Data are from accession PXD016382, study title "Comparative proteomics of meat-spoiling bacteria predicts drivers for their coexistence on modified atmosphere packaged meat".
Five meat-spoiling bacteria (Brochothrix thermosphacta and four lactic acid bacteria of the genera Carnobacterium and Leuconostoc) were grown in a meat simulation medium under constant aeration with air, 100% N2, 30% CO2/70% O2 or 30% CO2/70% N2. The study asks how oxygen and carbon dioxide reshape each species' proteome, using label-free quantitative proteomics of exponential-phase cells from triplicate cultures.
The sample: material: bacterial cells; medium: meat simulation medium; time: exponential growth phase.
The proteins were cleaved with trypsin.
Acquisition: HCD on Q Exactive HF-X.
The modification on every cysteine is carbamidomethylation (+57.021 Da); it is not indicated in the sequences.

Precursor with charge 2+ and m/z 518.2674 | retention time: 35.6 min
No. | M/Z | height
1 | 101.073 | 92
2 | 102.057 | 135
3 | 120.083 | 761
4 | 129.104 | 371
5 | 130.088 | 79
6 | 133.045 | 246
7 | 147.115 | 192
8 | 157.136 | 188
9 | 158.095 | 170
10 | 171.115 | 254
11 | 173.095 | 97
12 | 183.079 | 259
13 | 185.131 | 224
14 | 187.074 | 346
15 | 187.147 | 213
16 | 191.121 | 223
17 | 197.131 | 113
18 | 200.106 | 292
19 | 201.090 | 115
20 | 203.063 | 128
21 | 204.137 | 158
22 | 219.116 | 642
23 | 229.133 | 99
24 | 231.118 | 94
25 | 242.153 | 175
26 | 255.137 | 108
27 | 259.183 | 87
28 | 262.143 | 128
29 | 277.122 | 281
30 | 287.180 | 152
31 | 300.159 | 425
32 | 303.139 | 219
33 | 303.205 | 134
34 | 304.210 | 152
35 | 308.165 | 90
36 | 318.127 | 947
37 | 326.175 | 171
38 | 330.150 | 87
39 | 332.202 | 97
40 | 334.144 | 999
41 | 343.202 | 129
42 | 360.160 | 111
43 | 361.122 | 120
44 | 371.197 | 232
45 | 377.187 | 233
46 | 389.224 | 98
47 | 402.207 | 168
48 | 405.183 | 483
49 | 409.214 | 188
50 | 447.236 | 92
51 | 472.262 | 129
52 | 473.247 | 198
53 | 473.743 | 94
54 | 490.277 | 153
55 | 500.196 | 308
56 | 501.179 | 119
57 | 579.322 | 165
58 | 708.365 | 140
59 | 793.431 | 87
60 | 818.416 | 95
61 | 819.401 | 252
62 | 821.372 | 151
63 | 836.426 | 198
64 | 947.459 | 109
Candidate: AQQEGLFDK
Posterior probability: 0.99
Modified residues: none | Theoretical neutral mass: 1034.5033 Da | Bonds covered: 6 of 8 | Protein match: acetyl-CoA C-acetyltransferase (mevB, A0A1D2KQ86) | Location: 188-196 | Organism: Brochothrix thermosphacta | Order taken from the database: A1-Q2, G5-L6
Peak assignments: 101.073 Q immonium, 102.057 E immonium, 120.083 F immonium, 129.104 y1-H2O, 130.088 y1-NH3, 147.115 y1, 183.079 b2-NH3, 200.106 b2, 262.143 y2, 300.159 int. EGL, 409.214 y3, 473.743 y8-H2O^2+, 579.322 y5, 708.365 y6, 818.416 y7-H2O, 819.401 y7-NH3, 836.426 y7, 947.459 y8-NH3